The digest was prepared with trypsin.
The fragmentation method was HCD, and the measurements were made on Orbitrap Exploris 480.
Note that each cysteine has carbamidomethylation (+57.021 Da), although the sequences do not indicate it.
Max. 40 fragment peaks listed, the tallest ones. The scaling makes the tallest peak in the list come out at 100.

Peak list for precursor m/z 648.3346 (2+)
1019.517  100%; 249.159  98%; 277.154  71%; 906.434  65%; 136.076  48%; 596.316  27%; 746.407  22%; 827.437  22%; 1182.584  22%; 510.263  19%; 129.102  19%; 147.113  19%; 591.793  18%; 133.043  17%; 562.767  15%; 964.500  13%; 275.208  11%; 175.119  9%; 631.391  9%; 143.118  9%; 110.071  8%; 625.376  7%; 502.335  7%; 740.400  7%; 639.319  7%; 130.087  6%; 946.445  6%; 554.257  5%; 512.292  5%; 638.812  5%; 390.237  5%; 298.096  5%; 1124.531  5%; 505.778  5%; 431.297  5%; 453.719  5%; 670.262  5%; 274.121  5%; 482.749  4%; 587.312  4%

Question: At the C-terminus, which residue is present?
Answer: Lysine, K.

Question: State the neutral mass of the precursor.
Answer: Computed: 1294.655 Da. Method: (m/z − 1.00728) × 2.

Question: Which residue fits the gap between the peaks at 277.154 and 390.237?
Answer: The observed gap, 113.083, agrees with the residue mass of leucine or isoleucine (L/I), 113.084.

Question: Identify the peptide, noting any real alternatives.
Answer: IYLCDEAGVKK 0.99

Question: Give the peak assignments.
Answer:
  1019.52 y9
  249.16 a2
  277.15 b2
  906.43 y8
  136.08 imm. Y
  746.41 y7
  1182.58 y10
  510.26 y9^2
  129.10 y1-H2O
  147.11 y1
  591.79 y10^2
  133.04 imm. C(cam)
  275.21 y2
  502.34 y5
  130.09 y1-NH3
  390.24 b3
  431.30 y4
  453.72 y8^2
  274.12 LC internal

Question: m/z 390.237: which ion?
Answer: The signal at m/z 390.237 is annotated b3: the first 3 residues (IYL), charge 1+.

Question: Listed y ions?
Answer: y1, y2, y4, y5, y7, y8, y9 and y10.

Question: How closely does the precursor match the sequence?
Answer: The m/z calculates to 648.3368, so the error is -3.5 ppm.